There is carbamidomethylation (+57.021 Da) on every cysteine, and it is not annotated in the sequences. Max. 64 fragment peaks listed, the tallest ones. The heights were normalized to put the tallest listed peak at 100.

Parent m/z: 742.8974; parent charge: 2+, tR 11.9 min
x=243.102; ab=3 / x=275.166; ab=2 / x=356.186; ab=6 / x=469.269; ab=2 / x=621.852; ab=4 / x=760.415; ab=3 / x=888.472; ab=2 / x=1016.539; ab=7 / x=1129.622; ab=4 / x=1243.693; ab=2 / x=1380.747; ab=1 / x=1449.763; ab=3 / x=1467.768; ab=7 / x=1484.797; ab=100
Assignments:
1484.797 p+
1016.539 y9+
356.186 b3+
1129.622 y10+
621.852 y11++
760.415 y6+
469.269 b4+
888.472 y7+
275.166 y2+
Candidates:
- NQILGAQKEDIQK [0.90]
Chemical formula: C63H109N19O22
Theoretical neutral mass: 1483.7995 Da
Intensity explained: 89%
Bonds covered: 6 of 12

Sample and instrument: Enzymatic digestion was performed using trypsin.